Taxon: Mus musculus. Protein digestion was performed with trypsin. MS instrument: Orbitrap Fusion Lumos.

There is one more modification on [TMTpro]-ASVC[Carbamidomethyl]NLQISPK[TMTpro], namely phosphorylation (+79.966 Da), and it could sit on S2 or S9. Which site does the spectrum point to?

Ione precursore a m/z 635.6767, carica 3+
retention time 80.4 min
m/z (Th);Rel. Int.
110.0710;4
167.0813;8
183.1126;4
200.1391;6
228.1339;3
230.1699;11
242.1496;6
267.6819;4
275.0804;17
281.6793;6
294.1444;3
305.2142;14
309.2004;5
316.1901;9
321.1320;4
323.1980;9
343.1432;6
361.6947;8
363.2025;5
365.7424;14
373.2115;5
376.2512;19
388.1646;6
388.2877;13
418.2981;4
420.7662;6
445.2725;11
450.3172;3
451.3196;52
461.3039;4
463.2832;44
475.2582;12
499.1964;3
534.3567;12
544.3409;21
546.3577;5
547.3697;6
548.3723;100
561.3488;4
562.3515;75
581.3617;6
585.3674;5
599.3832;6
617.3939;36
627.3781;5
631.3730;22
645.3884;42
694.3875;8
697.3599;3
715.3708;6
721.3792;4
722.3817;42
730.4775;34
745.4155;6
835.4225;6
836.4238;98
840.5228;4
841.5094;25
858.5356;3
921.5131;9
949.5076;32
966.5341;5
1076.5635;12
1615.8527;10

Checked against b2 at 463.2832, b3 at 562.3515 and b5 at 836.4238: S9 fits, no fit for S2. Answer: S9 ([TMTpro]-ASVC[Carbamidomethyl]NLQIS[Phospho]PK[TMTpro]).

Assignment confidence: firm, 99%
Ion assignments: int. NL-CO = 200.1391 | int. NL = 228.1339 | int. LQ = 242.1496 | int. C[Carbamidomethyl]N = 275.0804 | intact tag = 305.2142 | y3-H3PO4²⁺ = 309.2004 | y4-H3PO4²⁺ = 365.7424 | b1 = 376.2512 | int. C[Carbamidomethyl]NL = 388.1646 | b2-H2O = 445.2725 | y1 = 451.3196 | b2 = 463.2832 | a3 = 534.3567 | b3-H2O = 544.3409 | y2 = 548.3723 | b3 = 562.3515 | y3-H3PO4 = 617.3939 | a4 = 694.3875 | y3-H2O = 697.3599 | y3 = 715.3708 | b4 = 722.3817 | y4-H3PO4 = 730.4775 | b5 = 836.4238 | y5-H3PO4 = 858.5356 | a6 = 921.5131 | b6 = 949.5076